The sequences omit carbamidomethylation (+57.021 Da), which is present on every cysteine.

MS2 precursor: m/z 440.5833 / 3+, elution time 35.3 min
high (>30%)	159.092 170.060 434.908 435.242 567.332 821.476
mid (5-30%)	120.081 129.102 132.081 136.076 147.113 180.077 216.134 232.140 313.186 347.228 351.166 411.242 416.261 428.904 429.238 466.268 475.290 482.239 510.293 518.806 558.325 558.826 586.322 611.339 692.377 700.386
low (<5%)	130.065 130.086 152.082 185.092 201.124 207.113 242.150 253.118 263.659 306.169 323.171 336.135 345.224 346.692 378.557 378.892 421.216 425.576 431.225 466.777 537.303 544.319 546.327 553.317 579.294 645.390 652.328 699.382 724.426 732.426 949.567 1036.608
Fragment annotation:
m/z 567.332: y(10)++
m/z 435.242: precursor-NH3+++ M+1
m/z 434.908: precursor-NH3+++
m/z 821.476: y(7)
m/z 159.092: imm W
m/z 129.102: y(1)-H2O
m/z 611.339: y(5)
m/z 475.290: y(8)++
m/z 510.293: y(4)
m/z 313.186: PSK internal
m/z 216.134: SK internal
m/z 147.113: y(1)
m/z 411.242: y(7)++
m/z 347.228: y(3)
m/z 558.826: y(10)-H2O++ M+1
m/z 482.239: b(4)-NH3
m/z 518.806: y(9)++
m/z 558.325: y(10)-H2O++
m/z 136.076: imm Y
m/z 692.377: b(6)-NH3
m/z 185.092: PS internal
m/z 201.124: SL internal
m/z 1036.608: y(9)
m/z 130.086: y(1)-NH3
m/z 724.426: y(6)
m/z 949.567: y(8)
m/z 378.892: y(10)+++ M+1
m/z 579.294: b(5)-NH3
m/z 378.557: y(10)+++
m/z 346.692: b(6)-NH3++
m/z 466.777: y(8)-NH3++
Leading candidate: WPSKPLTYSLK, 0.99
Mods: none
Calculated monoisotopic mass: 1318.7285 Da
Precursor mass error: -0.3 ppm
Share of listed intensity explained: 70%
Observed mass: 1318.728 Da
Residues the ladder does not order: S9-L10

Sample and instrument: Sample details: run type: standard. Fragmentation was done with HCD. Material: synthetic peptides.